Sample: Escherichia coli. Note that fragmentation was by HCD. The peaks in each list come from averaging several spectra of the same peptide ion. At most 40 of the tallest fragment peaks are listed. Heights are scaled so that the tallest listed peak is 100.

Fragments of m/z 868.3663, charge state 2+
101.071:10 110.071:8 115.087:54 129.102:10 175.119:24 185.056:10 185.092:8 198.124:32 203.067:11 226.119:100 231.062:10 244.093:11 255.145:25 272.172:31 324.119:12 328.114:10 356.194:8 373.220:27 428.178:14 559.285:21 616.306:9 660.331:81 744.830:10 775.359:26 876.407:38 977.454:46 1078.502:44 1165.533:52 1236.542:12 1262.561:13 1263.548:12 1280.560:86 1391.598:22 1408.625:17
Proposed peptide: DDPQN[Deamidated]STTTDTGETPR
Probability correct: 99%
Next best: none
Chemical formula: C67H106N20O34 | Matched intensity: 86% | Bonds covered: 13 of 15 | From protein: Colicin I receptor (cirA, P17315) | Residues: 213-228 | Protein's organism: Escherichia coli
Peak identities:
ion	m/z
immonium Q	101.071
y1	175.119
internal-PQ-CO	198.124
a2	203.067
internal-PQ	226.119
b2	231.062
internal-QN[Deamidated]	244.093
y2-NH3	255.145
y2	272.172
b3	328.114
y3-NH3	356.194
y3	373.220
internal-PQN[Deamidated]S	428.178
y5	559.285
y6	660.331
y14-NH3++	744.830
y7	775.359
y8	876.407
y9	977.454
y10	1078.502
y11	1165.533
y12-H2O	1262.561
y12-H2O isotope	1263.548
y12	1280.560
y13-NH3	1391.598
y13	1408.625